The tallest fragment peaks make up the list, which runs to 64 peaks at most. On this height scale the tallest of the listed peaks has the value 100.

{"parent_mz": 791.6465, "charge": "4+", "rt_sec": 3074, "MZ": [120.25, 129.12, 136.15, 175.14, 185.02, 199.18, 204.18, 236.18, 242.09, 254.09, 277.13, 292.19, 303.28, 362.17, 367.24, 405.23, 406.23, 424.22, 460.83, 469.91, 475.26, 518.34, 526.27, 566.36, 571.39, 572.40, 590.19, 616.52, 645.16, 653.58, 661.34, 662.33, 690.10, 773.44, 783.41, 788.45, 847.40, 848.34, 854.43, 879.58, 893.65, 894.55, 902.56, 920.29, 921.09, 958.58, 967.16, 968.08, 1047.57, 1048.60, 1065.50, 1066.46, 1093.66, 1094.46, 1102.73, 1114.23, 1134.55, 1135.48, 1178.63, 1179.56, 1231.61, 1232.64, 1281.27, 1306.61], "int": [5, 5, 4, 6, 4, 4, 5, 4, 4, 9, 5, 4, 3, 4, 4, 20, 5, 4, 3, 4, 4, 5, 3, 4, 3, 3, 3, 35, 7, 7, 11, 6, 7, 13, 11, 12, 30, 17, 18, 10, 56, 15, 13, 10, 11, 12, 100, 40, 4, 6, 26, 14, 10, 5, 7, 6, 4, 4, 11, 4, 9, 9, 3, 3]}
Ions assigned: 362.17: y3 +QSK | 475.26: y4 +I | 661.34: y6 +GE | 847.40: y8 +GE | 1047.57: y10 +SL | 1134.55: y11 +S | 1231.61: y12 +P | 616.52: y12²⁺ | 1065.50: y20²⁺ | 424.22: b5 | 469.91: b10²⁺ | 518.34: b11²⁺ +P | 788.45: b16²⁺ | 893.65: b18²⁺ +PL | 967.16: b19²⁺ +F | 1102.73: b22²⁺ +PSS | 854.43: b26³⁺ | 920.29: b10-H2O | 1093.66: b22-H2O²⁺ | 1178.63: b24-H2O²⁺ | 773.44: y7-NH3 or b23³⁺ | 120.25: imm F | 662.33: y6 M+1 | 848.34: y8 M+1 | 1135.48: y11 M+1 | 1232.64: y12 M+1
Best hit: GASAHTSPQTPPARDTPLFPSSLGEGEIQSK
Confidence: 99%
Modified residues: none | Chemical formula: C136H215N39O48 | Calculated monoisotopic mass: 3162.5582 Da | Mass error: -0.4 ppm | Cleavages seen: 14 of 30 | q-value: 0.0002 | Protein match: GTPase-activating Rap/Ran-GAP domain-like protein 3 (Garnl3, Q3V0G7) | Protein positions: 842-872 | Protein's organism: Mus musculus | Order not shown by the fragments: G1-H5, T6-T10, P12-T16, P17-L18, G24-E25, Q29-K31

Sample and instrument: Origin (species): Mus musculus. Sample details: strain: Swiss; material: brain synaptic membrane fraction; time: postnatal day 15; extract: immunoprecipitation, on-bead tryptic digest. The digesting enzyme was trypsin. Instrument used: Orbitrap Fusion Lumos. Fragmentation used: HCD. Low-resolution MS/MS; allow 0.5 m/z on fragment masses.